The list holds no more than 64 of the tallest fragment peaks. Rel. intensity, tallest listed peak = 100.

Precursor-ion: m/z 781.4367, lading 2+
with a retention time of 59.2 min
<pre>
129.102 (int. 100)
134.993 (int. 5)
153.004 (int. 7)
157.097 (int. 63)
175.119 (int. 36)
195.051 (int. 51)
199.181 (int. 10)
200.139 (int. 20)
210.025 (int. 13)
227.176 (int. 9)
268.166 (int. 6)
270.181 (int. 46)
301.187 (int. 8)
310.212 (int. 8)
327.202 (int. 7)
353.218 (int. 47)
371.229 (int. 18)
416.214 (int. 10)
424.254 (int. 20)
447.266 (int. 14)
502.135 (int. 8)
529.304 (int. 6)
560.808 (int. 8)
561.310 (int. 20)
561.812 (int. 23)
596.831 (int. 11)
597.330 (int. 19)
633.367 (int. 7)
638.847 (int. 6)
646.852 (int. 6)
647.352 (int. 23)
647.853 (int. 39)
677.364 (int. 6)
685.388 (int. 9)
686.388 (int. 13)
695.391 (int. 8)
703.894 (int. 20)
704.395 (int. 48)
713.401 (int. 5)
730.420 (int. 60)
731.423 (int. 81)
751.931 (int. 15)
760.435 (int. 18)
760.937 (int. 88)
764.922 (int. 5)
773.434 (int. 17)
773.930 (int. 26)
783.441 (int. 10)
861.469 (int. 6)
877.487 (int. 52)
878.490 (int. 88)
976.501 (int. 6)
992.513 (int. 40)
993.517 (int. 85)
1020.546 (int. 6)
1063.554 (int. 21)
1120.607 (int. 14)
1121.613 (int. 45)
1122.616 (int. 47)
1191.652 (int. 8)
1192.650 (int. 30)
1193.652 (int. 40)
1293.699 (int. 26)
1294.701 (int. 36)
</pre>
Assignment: (carb)-ILTAKDFPSVGSKR
Probability correct: 45%
Lower-ranked matches: (carb)-LLTAKDFPSVGSKR (45%)
Leucine and isoleucine cannot be told apart here.
Measured neutral mass: 1560.859 Da
Peak identities (first sequence): {"129.102": "a1", "157.097": "b1", "175.119": "y1", "270.181": "b2", "301.187": "int TAK", "353.218": "b3-18", "371.229": "b3", "416.214": "int TAKD", "424.254": "b4-18", "447.266": "y4", "529.304": "y5-17", "560.808": "y10^2+", "633.367": "y6", "646.852": "y12^2+", "685.388": "b6", "730.420": "y7", "877.487": "y8", "992.513": "y9", "1120.607": "y10", "1191.652": "y11"}

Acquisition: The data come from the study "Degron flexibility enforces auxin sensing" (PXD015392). The sample material stems from Arabidopsis thaliana. Proteolysis: trypsin. MS instrument: Q Exactive Plus.